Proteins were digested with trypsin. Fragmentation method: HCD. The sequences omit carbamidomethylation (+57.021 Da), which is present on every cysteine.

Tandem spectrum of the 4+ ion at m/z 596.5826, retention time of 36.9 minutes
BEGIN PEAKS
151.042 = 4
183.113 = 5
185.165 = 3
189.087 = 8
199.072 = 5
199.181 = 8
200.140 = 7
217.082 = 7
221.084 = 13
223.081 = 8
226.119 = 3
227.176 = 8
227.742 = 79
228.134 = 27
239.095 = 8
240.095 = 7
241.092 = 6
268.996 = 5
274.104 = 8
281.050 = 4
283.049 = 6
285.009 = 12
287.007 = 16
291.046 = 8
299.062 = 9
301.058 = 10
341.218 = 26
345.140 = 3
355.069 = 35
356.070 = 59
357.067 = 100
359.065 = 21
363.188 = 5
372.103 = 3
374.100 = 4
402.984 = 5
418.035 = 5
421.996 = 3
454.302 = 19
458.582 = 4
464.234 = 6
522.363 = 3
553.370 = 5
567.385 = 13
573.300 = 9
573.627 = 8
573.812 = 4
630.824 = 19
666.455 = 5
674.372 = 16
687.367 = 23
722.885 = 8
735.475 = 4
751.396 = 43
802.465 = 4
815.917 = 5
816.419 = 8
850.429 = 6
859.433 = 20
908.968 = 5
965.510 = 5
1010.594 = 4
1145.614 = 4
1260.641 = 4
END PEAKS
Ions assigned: y3+ 363.188 | y4+ 464.234 | y6+ 674.372 | y7+ 802.465 | y10+ 1145.614 | y11+ 1260.641 | y11++ 630.824 | y12++ 687.367 | y12+++ 458.582 | y13++ 722.885 | y14++ 751.396 | y15++ 815.917 | y16++ 859.433 | y17++ 908.968 | y18++ 965.510 | b2+ 228.134 | b3+ 341.218 | b4+ 454.302 | b5+ 567.385 | b6+ 666.455 | b10+ 1010.594 | y16-H2O++ 850.429 | b7-H2O+ 735.475 | a2+ 200.140 | internal SEG 274.104 | internal DTQ 345.140 | y15++ isotope 816.419
Candidate: LNIIIVSEGAIDTQNKPITSEK (confidence 99%)
Calculated mass: 2382.3006 Da | Mass error: +0.3 ppm | Matched intensity: 37% | Cleavages seen: 15 of 21 | Residues the ladder does not order: L1-N2, T13-N15, P17-I18, S20-K22